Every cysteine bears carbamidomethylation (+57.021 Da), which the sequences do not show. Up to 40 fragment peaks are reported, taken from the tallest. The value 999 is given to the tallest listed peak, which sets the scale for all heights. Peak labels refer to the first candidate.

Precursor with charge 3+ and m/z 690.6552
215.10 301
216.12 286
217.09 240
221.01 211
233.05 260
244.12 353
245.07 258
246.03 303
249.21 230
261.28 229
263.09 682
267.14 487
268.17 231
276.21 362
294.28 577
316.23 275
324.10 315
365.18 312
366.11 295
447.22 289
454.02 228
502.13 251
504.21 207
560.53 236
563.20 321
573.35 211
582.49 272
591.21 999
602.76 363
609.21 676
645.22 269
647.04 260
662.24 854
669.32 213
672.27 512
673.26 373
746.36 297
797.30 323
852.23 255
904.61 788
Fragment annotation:
m/z 294.28: y2
m/z 365.18: y3
m/z 609.21: y5
m/z 602.76: y10^2
m/z 746.36: y13^2
m/z 797.30: y14^2
m/z 904.61: y16^2
m/z 263.09: b2
m/z 502.13: b9^2
m/z 276.21: y2-18
Putative IDs:
#1 DM[Oxidation]SQTSLSHEDITPFAFK | about even, 45%
#2 DM[Oxidation]SQTSISHEDITPFAFK | about even, 45%
I/L variants: identical fragment masses.

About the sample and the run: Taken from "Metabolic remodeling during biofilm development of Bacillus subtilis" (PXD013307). Source species: Bacillus subtilis subsp. subtilis NCIB 3610 = ATCC 6051 = DSM 10. Sample conditions: strain: NCIB 3610; material: pellicle biofilm cells; time: 32 h. Protein cleavage by trypsin. Fragment ions were generated by HCD. Fragments were measured at unit resolution, so match them within 0.5 m/z.